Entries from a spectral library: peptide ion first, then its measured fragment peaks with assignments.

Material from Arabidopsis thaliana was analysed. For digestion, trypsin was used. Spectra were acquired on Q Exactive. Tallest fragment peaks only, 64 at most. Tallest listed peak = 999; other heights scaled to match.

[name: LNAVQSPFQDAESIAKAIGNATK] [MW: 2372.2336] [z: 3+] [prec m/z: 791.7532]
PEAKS
(1388.744 460) (y14)
(1307.679 355)
(1273.713 220) (y13)
(1169.614 233)
(1143.565 116)
(1105.598 207)
(1072.567 415)
(1070.532 245)
(1006.547 134)
(1003.049 301)
(999.509 156)
(988.514 312) (y19^2+)
(979.498 695) (y19-H2O^2+)
(971.494 147)
(959.457 475)
(924.485 765) (y18^2+)
(915.478 113) (y18-H2O^2+)
(910.480 154)
(902.461 59)
(880.966 999) (y17^2+)
(873.522 131) (y9)
(872.452 141) (y17-NH3^2+)
(853.436 131)
(832.436 133) (y16^2+)
(825.435 98)
(813.422 78)
(802.487 63) (y8)
(787.416 150)
(783.410 62)
(774.394 158)
(761.414 64)
(758.903 110) (y15^2+)
(740.354 101)
(732.371 51)
(723.352 46)
(695.368 67)
(674.387 180) (y7)
(668.372 77)
(654.344 92)
(650.356 93)
(615.829 52)
(609.306 58)
(603.348 126) (y6)
(595.321 37) (b6-H2O)
(567.317 55)
(537.315 42) (y11^2+)
(498.252 45)
(490.264 204) (y5)
(483.269 78)
(460.223 72) (int QSPF)
(398.233 191)
(353.223 150)
Match confidence: confident

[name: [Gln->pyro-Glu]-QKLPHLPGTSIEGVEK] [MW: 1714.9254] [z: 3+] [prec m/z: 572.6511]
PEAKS
(1341.722 47) (b13)
(1129.612 81) (y11)
(1042.572 138) (b10)
(1024.564 127) (b10-H2O)
(1016.530 999) (y10)
(1006.545 25)
(998.522 180) (y10-H2O)
(980.517 35)
(955.539 54) (b9)
(937.525 40) (b9-H2O)
(919.479 355) (y9)
(901.469 50) (y9-H2O)
(888.428 15)
(870.424 54)
(862.454 156) (y8)
(854.489 76) (b8)
(852.419 27)
(844.433 31) (y8-H2O)
(842.446 17)
(761.405 278) (y7)
(741.387 70)
(738.913 19) (y14^2+)
(734.364 20)
(723.370 35)
(713.387 33)
(700.411 454) (b6)
(682.365 69) (y13^2+)
(674.369 167) (y6)
(672.421 256) (a6)
(655.398 25)
(642.315 44)
(633.838 31) (y12^2+)
(624.302 24)
(603.353 12)
(587.332 562) (b5)
(569.320 39) (b5-H2O)
(566.647 90) (prec-H2O^3+)
(564.334 48)
(561.290 330) (y5)
(555.326 25)
(543.265 79)
(521.786 31) (b10^2+)
(512.788 77) (b10-H2O^2+)
(508.771 389) (y10^2+)
(503.780 30)
(499.762 218) (y10-H2O^2+)
(490.277 65)
(469.268 40) (b9-H2O^2+)
(461.288 35) (int LPHL)
(432.249 171) (y4)
(353.218 105) (b3)
(348.194 92)
(336.715 77)
(294.166 195) (b5^2+)
Match confidence: confident